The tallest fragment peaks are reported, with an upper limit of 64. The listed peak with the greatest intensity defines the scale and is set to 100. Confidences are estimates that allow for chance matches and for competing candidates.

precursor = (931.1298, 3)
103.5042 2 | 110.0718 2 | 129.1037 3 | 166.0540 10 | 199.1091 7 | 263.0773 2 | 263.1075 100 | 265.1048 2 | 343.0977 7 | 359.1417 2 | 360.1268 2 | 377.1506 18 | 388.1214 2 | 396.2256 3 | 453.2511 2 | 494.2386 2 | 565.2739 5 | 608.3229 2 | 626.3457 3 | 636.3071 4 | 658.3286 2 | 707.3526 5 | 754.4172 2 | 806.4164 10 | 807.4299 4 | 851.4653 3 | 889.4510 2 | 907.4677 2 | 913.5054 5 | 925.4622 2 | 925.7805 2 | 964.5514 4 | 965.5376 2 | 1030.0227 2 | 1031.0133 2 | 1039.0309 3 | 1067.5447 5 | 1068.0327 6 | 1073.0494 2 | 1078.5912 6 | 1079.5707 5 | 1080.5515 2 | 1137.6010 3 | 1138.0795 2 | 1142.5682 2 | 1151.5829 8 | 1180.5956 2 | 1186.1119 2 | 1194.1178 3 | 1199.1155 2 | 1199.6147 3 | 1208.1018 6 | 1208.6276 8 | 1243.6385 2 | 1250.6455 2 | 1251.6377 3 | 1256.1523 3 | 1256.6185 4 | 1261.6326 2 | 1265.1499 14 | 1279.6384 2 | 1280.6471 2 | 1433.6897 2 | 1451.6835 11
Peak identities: y1 +M[Oxidation] 166.0540 | y2 +P 263.1075 | y3 +N 377.1506 | y6 +PAI 658.3286 | y12 1243.6385 | b5 494.2386 | b6 +A 565.2739 | b7 +A 636.3071 | b8 +A 707.3526 | b9 +V 806.4164 | b10 +T 907.4677 | b14 1279.6384 | b16 +GD 1451.6835 | b22²⁺ 1039.0309 | b23²⁺ +G 1067.5447 | b25²⁺ +PA 1151.5829 | b26²⁺ +I 1208.1018 | b27²⁺ +N 1265.1499 | y2-CH4SO 199.1091 | y3-H2O 359.1417 | y3-NH3 360.1268 | b10-H2O 889.4510 | b14-H2O 1261.6326 | b16-H2O 1433.6897 | b22-H2O²⁺ 1030.0227 | b25-H2O²⁺ 1142.5682 | b26-H2O²⁺ 1199.1155 | b26-NH3²⁺ 1199.6147 | b27-H2O²⁺ 1256.1523 | b27-NH3²⁺ 1256.6185 | a7 608.3229 | a14 1251.6377 | precursor-NH3³⁺ 925.4622 | PAIN internal 396.2256 | immonium H 110.0718 | b14 isotope 1280.6471
Match: GTPTHAAAVTGDTVGDPLKDTAGPAINPM[Oxidation] 0.99
Monoisotopic mass: 2790.3494 Da; Intensity explained: 75%; Backbone bonds with an ion: 15 of 28; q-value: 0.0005; Protein: K(+)-insensitive pyrophosphate-energized proton pump (hppA, A0A1M6C5N9); Protein positions: 623-651; Neutral mass: 2790.368 Da; Specificity: one end was not made by the enzyme; Residues the ladder does not order: G1-H5, G11-V14, G15-D16, L18-A22, P24-A25

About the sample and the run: This sample is of Desulfofundulus sp. TPOSR origin. Sample details: strain: TPOSR (DSM 110707); genome: GCF_011393055.1; material: cells; treatment: methanol (20 mM) as electron donor; time: mid-exponential phase. Proteins were cut into peptides with trypsin. Instrument = Orbitrap Exploris 480; fragmentation = HCD.